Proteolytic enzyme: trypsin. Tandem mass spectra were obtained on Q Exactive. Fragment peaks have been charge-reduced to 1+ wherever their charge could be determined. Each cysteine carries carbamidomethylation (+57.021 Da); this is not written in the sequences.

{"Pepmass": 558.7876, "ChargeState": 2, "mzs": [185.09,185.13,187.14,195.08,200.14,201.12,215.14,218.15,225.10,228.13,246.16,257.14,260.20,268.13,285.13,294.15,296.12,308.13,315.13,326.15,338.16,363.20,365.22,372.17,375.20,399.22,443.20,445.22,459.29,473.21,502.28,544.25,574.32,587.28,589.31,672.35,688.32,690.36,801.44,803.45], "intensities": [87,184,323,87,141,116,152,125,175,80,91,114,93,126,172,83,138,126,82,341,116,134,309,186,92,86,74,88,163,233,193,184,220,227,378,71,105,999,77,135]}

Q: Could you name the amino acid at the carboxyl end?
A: Lysine [K].

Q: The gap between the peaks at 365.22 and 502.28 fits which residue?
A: Between the peaks lies a gap of 137.06, matching histidine (H), for which the residue mass is 137.06.

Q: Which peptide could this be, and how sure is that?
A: (pyro)-QTTITSHFAK
Assignment confidence: almost certain, 99%
Not ruled out: none in contention

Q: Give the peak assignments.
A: 690.36 y6, 589.31 y5, 326.15 internal TSH, 365.22 y3, 473.21 internal TSHF, 502.28 y4, 372.17 internal SHF, 200.14 y2-H2O, 296.12 b3-H2O, 308.13 internal TSH-H2O, 218.15 y2, 201.12 y2-NH3, 195.08 b2-H2O, 185.09 a2, 443.20 internal SHFA, 672.35 y6-H2O

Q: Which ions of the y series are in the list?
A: y2, y3, y4, y5 and y6.

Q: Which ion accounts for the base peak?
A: The annotation at m/z 690.36 is y6, which stands for the last 6 residues (TSHFAK), charge 1+.

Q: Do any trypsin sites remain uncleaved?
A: It has none.